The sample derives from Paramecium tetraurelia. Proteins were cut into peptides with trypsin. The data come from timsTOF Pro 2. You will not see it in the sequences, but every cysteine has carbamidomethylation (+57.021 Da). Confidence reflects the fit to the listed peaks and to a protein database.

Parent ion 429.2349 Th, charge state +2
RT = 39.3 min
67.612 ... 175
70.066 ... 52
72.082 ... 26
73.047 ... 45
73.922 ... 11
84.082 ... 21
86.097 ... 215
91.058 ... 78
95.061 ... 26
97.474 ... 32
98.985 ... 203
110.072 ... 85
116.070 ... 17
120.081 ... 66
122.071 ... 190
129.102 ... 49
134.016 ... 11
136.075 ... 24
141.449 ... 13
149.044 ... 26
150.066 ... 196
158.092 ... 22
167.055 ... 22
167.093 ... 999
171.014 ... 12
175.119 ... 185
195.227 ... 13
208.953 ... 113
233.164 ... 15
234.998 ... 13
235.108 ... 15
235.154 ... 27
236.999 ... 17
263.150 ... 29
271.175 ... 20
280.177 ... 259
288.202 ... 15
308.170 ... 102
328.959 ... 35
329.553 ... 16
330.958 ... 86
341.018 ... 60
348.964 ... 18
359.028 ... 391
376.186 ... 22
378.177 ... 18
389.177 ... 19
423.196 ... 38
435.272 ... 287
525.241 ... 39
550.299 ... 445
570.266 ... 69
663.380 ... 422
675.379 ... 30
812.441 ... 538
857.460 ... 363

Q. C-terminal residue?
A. That is arginine (R).

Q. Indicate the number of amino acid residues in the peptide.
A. 7 amino acid residues.

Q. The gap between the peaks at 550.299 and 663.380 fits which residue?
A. Taking the difference yields 113.081, in agreement with leucine or isoleucine (L/I), residue mass 113.084.

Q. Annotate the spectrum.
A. 175.119 -> y1+ | 288.202 -> y2+ | 435.272 -> y3+ | 550.299 -> y4+ | 663.380 -> y5+ | 308.170 -> b3+ | 423.196 -> b4+ | 570.266 -> b5+ | 158.092 -> y1-NH3+ | 271.175 -> y2-NH3+ | 167.093 -> a2+ | 280.177 -> a3+ | 857.460 -> parent+ | 376.186 -> int LDF | 86.097 -> immonium L/I | 110.072 -> immonium H | 120.081 -> immonium F

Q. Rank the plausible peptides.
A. {"GHLDFIR": 0.95}

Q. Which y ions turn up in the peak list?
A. y1, y2, y3, y4 and y5.